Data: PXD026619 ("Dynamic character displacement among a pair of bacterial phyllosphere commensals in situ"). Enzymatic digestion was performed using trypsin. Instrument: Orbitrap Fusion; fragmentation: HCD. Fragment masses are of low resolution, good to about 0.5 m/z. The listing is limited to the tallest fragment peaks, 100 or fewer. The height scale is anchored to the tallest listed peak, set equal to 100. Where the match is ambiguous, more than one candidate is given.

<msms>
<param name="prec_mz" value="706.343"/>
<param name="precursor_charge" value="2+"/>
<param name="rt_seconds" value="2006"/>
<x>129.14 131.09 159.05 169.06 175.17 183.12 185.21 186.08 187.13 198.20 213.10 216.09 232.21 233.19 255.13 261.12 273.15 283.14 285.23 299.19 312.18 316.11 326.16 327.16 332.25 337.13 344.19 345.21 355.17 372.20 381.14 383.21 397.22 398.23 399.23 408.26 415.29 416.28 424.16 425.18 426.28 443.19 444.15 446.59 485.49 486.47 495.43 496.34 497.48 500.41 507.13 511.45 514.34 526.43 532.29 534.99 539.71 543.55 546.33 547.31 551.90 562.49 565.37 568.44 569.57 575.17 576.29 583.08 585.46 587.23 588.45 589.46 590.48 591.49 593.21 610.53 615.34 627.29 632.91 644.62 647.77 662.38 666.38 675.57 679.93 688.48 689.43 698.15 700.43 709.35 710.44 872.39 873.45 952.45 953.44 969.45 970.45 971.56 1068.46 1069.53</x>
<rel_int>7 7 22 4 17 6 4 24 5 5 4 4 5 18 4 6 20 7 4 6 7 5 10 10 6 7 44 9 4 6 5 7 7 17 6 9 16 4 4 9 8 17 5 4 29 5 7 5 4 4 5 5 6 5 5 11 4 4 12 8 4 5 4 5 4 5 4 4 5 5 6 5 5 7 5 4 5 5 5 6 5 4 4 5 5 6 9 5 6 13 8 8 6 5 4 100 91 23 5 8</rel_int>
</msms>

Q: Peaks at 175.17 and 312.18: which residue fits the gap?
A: Measured gap 137.01 versus residue mass 137.06: a match to histidine (H).

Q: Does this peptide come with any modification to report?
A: No modification to report.

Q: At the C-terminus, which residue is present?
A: R, arginine.

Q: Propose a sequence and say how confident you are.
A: ASGQVPYYYAHR (99%)

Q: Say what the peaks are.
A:
y1 175.17
y2 312.18
y3 383.21
y4 546.33
y5 709.35
y6 872.39
y7 969.45
y7^2+ 485.49
y8 1068.46
y8^2+ 534.99
b2 159.05
b3 216.09
b4 344.19
b5 443.19
y7-NH3 952.45
b4-H2O 326.16
b5-H2O 425.18
a2 131.09
a5 415.29
b5 M+1 444.15
y6 M+1 873.45

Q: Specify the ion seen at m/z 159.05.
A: Assignment for m/z 159.05: b2, i.e. the first 2 residues (AS), charge 1+.

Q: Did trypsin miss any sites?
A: None present.